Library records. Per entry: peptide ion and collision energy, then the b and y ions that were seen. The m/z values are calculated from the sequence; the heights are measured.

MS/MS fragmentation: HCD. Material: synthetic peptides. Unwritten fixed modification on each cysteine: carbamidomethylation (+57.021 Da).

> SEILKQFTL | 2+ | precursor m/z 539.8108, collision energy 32
132.1019	24	y1
217.0819	100	b2
233.1496	26	y2
330.1660	31	b3
380.2180	2	y3
431.7735	1	y7^2+
443.2500	9	b4
474.2635	2	b8^2+
508.2766	6	y4
571.3450	3	b5
636.3715	38	y5
699.4036	14	b6
749.4556	36	y6
846.4720	15	b7
862.5397	21	y7
947.5197	6	b8

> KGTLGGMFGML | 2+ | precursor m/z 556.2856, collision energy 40
132.1019	100	y1
186.1237	5	b2
263.1424	16	y2
287.1714	4	b3
320.1638	1	y3
323.1731	1	b7^2+
400.2554	4	b4
457.2769	4	b5
514.2984	18	b6
645.3389	44	b7
792.4073	7	b8
849.4287	49	b9
980.4692	9	b10

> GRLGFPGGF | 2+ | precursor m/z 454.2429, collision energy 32
166.0863	90	y1
214.1299	8	b2
223.1077	41	y2
266.1555	1	b5^2+
280.1292	7	y3
314.6819	7	b6^2+
327.2139	2	b3
343.1927	5	b7^2+
371.7034	2	b8^2+
377.1819	45	y4
384.2354	11	b4
524.2504	1	y5
531.3038	100	b5
628.3566	2	b6
685.3780	52	b7
742.3995	59	b8